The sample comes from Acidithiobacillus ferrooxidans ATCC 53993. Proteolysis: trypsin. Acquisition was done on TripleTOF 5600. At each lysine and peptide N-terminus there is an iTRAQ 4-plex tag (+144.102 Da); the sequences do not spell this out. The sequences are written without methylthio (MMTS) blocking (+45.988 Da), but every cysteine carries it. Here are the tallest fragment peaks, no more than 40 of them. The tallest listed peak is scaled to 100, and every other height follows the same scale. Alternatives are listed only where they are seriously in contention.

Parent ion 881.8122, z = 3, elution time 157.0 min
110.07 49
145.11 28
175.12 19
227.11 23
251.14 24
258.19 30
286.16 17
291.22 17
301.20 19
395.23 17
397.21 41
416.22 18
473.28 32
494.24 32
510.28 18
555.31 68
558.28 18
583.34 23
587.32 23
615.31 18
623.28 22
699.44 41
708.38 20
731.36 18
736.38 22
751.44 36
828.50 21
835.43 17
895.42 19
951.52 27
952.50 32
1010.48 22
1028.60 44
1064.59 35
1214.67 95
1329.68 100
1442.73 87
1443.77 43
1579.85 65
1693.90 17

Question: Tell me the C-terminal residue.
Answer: R, arginine.

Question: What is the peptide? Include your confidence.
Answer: IAPEPVAELHLDGESLELLGLQR (confident, 99%)

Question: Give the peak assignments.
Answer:
110.07: imm. H
175.12: y1
258.19: b1
286.16: y2-17
397.21: int(EPVA)
473.28: y4
555.31: b4
699.44: y6
751.44: b6
828.50: y7
951.52: b8
1028.60: y9
1064.59: b9
1214.67: y11
1329.68: y12
1579.85: y14